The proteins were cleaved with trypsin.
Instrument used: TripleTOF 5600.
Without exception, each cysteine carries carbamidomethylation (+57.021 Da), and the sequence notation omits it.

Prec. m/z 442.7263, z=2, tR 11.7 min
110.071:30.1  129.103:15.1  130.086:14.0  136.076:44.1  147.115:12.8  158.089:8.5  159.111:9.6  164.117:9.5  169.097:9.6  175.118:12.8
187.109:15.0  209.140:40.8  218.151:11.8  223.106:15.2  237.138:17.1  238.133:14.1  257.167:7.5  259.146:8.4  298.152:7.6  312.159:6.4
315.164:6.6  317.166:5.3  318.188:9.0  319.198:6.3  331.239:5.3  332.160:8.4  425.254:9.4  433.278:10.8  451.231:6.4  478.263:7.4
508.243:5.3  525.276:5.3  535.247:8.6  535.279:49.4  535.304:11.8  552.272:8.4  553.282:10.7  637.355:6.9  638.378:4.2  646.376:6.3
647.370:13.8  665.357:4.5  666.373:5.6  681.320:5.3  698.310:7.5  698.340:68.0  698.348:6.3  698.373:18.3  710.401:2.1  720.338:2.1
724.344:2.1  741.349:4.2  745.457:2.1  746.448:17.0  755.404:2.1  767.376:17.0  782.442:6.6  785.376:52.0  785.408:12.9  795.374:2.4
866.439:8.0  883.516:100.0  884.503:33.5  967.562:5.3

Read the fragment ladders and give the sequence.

The neutral mass calculated from the precursor m/z 442.7263 and charge 2+ is 883.438 Da.

y series, C-terminal residue first, counted from water plus a proton (19.018):
y1 175.118: +156.100 = R
y? 478.263: +303.145 = a gap that may be M(+15.99) + R (this step gives no order)
y? 535.279: +57.016 = G
y? 698.348: +163.069 = Y
y? 785.376: +87.028 = S
Delta (MH+ - last y): 99.07 = V

The b ladder begins at 1.007 (a proton) and is read from the N-terminus:
b2 187.109: +186.102 = a gap that may be S + V (this step gives no order)
b? 508.243: +321.134 = an unread stretch
Last b ion to MH+ minus water: 358.19 = an unread stretch

b 508.243 plus y 478.263 differs from the neutral mass plus two protons by 101.05 = T
b 508.243 plus y 175.118 differs from the neutral mass plus two protons by 202.09 = a gap that may be A + M, or T + T (this step gives no order)

Result: VSYGT(202.09 Da)R, incomplete where a mass is shown.

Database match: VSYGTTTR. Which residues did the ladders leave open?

TT weighs 202.095, for the gap of 202.09.
Whole peptide: calculated 883.440 Da, measured 883.438.

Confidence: 0.99
Peaks accounted for: immonium Y = 136.076; y1-NH3 = 158.089; a2 = 159.111; b2-H2O = 169.097; y1 = 175.118; b2 = 187.109; y2-NH3 = 259.146; b3-H2O = 332.160; y4 = 478.263; b5 = 508.243; y5 = 535.279; y6-NH3 = 681.320; y6 = 698.348; y7-H2O = 767.376; y7 = 785.376
Likely co-fragmented peptide: HVVDTLAK, charge 2, m/z 441.76; its peaks: y1 = 147.115; y2 = 218.151; b2 = 237.138; y3 = 331.239; b4 = 451.231; b5 = 552.272; y6 = 646.376; b6 = 665.357; y7 = 745.457